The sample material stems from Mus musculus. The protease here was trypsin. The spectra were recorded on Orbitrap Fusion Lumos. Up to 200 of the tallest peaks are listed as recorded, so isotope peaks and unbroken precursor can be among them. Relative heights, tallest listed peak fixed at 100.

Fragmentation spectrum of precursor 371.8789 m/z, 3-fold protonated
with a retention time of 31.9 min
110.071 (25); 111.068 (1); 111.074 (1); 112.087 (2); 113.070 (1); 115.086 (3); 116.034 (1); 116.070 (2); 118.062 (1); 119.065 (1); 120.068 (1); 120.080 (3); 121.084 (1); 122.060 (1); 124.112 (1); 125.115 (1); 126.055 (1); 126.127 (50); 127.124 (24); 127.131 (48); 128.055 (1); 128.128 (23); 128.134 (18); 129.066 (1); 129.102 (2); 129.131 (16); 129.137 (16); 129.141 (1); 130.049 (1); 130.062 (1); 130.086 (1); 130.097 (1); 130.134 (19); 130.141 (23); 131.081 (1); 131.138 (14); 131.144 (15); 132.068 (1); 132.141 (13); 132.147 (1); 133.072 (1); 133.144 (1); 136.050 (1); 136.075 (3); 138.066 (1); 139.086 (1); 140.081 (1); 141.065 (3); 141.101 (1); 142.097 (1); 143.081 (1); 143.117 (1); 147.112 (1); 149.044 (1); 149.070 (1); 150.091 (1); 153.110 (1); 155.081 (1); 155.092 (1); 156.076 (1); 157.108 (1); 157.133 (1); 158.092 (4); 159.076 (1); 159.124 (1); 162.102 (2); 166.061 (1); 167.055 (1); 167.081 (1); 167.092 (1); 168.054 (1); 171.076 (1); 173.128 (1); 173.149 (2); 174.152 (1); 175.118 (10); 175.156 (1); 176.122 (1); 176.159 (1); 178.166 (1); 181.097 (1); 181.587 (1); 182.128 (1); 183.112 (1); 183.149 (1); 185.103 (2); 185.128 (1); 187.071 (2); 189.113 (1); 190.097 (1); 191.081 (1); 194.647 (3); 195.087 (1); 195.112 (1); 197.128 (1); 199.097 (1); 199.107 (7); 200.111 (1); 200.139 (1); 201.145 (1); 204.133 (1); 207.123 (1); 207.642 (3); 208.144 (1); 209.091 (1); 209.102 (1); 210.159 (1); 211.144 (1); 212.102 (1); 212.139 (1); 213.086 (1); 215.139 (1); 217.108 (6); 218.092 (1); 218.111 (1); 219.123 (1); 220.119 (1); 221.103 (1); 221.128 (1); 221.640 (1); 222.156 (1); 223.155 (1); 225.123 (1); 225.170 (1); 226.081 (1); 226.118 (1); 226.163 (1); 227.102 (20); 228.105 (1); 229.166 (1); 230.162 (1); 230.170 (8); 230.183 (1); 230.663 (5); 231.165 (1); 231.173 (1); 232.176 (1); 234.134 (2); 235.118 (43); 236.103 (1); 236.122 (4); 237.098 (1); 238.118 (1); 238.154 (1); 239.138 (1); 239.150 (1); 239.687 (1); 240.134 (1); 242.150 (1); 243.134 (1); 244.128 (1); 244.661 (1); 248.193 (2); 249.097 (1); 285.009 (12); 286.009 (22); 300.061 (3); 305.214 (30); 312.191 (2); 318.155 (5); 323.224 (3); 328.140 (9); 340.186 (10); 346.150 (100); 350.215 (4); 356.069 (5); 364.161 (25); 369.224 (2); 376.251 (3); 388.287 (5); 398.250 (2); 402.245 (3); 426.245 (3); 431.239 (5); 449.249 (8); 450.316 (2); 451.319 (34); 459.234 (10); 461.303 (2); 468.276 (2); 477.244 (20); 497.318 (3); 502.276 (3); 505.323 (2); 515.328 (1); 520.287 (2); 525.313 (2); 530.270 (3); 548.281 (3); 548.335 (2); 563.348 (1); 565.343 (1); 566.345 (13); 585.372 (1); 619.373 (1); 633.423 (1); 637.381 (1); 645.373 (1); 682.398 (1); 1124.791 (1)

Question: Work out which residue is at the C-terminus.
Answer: Lysine, symbol K.

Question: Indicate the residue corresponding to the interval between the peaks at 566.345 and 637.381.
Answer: The observed gap, 71.036, agrees with the residue mass of alanine (A), 71.037.

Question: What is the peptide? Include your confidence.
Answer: HPELADK[TMTpro] (0.95)

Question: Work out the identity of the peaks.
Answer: 346.15: b3-H2O, 126.13: reporter, 127.13: reporter, 235.12: b2, 451.32: y1, 305.21: tag ion, 110.07: Imm-H, 364.16: b3, 127.12: reporter, 130.14: reporter, 128.13: reporter, 227.10: PE internal, 477.24: b4, 130.13: reporter, 128.13: reporter, 129.13: reporter, 129.14: reporter, 131.14: reporter, 131.14: reporter, 566.35: y2, 132.14: reporter, 459.23: b4-H2O, 340.19: PEL internal, 449.25: a4, 199.11: PE-CO internal, 217.11: b2-H2O, 236.12: b2 iso1, 548.28: b5, 530.27: b5-H2O, 187.07: AD internal, 548.34: y2-H2O, 520.29: a5, 228.11: PE internal iso1, 207.12: a2, 159.08: AD-CO internal, 215.14: EL-CO internal, 111.07: Imm-H iso1, 226.16: y1++, 637.38: y3, 218.11: b2-H2O iso1, 157.13: LA-CO internal, 225.12: EL-H2O internal, 200.11: PE-CO internal iso1, 129.14: reporter, 133.14: reporter, 209.09: PE-H2O internal, 132.15: reporter, 619.37: y3-H2O, 243.13: EL internal, 185.13: LA internal, 118.06: b2++